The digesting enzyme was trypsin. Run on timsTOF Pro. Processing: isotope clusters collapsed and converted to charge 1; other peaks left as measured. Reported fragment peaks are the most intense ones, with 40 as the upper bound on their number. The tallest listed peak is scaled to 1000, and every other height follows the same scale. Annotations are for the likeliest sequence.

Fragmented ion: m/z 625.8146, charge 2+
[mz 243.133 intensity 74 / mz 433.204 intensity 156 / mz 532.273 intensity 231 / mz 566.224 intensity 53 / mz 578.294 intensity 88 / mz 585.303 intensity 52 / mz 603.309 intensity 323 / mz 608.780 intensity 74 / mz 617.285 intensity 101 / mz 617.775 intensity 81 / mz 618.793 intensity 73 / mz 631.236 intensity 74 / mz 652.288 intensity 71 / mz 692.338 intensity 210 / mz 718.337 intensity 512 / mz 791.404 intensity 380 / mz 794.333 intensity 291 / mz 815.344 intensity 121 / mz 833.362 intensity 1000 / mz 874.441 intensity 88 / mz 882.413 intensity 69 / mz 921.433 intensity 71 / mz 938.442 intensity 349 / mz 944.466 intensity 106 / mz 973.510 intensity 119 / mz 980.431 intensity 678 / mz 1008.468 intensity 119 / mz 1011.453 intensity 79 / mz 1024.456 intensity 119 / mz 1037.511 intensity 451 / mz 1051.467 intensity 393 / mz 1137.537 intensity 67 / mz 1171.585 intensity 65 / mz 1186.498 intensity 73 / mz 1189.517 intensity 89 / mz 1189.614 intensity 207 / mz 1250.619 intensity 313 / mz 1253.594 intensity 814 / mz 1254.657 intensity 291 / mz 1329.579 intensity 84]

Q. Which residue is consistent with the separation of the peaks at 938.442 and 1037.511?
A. The two peaks differ by 99.069; this matches valine (V), residue mass 99.068.

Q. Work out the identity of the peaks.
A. y5 (578.29), y6 +N (692.34), y7 +V (791.40), y8 +M[Oxidation] (938.44), y9 +V (1037.51), b7 (833.36), y8-CH4SO (874.44), y9-CH4SO (973.51), b7-H2O (815.34), prec (1250.62)

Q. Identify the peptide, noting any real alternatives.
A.
  NVVM[Oxidation]VNC[Carbamidomethyl]GLTK | very high

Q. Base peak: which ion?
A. The peak at m/z 833.362 belongs to b7, i.e. the first 7 residues (NVVMVNC), charge 1+.